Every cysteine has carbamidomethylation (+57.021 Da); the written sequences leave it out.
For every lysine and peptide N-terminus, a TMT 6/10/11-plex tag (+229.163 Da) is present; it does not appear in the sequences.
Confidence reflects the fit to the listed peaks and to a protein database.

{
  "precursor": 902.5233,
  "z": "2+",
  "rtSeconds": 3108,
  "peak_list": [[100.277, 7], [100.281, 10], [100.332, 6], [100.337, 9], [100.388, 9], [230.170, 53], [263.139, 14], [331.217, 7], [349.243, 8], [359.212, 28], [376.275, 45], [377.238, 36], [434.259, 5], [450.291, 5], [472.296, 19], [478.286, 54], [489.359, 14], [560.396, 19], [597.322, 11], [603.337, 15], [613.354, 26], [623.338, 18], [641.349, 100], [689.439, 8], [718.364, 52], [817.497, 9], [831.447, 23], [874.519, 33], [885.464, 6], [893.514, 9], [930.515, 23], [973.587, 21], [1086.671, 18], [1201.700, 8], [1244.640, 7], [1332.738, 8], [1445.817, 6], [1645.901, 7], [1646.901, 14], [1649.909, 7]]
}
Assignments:
| m/z | ion |
|---|---|
| 376.275 | y1 |
| 489.359 | y2 |
| 560.396 | y3 |
| 689.439 | y4 |
| 817.497 | y6 |
| 874.519 | y7 |
| 973.587 | y8 |
| 1086.671 | y9 |
| 1201.700 | y10 |
| 1332.738 | y11 |
| 1445.817 | y12 |
| 359.212 | b1 |
| 472.296 | b2 |
| 603.337 | b3 |
| 718.364 | b4 |
| 831.447 | b5 |
| 930.515 | b6 |
| 1244.640 | b10 |
| 331.217 | a1 |
| 893.514 | p-H2O²⁺ |
| 230.170 | whole tag |
Suggested sequence: ELMDIVGGAEALK
Match confidence: secure
Modifications: only the fixed ones | Formula: C74[13C]8H140N16[15N]2O24S | Error: +5.7 ppm | Bonds covered: 11 of 12 | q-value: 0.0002 | Protein match: ATP synthase gamma chain (atpG, A0A6P1ZK43) | Location: 282-294 | Protein's organism: Oceanidesulfovibrio marinus | Observed mass: 1803.032 Da | Residues whose order the peaks leave open: G8-A9

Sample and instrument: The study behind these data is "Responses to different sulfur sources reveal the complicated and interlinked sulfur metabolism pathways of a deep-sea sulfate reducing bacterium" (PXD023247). Biological source: Oceanidesulfovibrio marinus. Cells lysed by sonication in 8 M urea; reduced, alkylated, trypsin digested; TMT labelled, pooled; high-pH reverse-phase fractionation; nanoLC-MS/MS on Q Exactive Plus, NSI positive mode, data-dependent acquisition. The sample: run type: fraction series; strain: CS1; material: cells. Digest: trypsin. Instrument used: Q Exactive Plus. Fragmentation used: HCD.